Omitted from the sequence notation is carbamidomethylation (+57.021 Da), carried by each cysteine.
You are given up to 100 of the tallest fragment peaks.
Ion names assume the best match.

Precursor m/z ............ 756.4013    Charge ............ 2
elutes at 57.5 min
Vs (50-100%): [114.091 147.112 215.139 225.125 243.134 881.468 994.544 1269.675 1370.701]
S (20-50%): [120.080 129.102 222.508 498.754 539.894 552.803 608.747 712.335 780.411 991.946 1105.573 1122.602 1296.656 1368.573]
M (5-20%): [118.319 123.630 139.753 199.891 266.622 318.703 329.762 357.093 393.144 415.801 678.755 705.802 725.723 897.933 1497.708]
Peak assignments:
mz,ion
881.468,y7
994.544,y8
114.091,a1
225.125,b2-H2O
215.139,a2
243.134,b2
1269.675,y10
147.112,y1
1370.701,y11
1122.602,y9
120.080,imm F
552.803,y9-H2O²⁺
1105.573,y9-NH3
780.411,y6
129.102,y1-H2O
Proposed peptide: [Acetyl]-VTFQLTYEEVLK, 0.99
Chemical formula: C71H110N14O22; Calculated mass: 1510.7919 Da; Cleavages seen: 7 of 11; Organism: Homo sapiens; Neutral mass: 1510.788 Da

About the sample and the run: The biological source of the sample is Homo sapiens. Proteolysis was carried out with trypsin. Frag. method: HCD.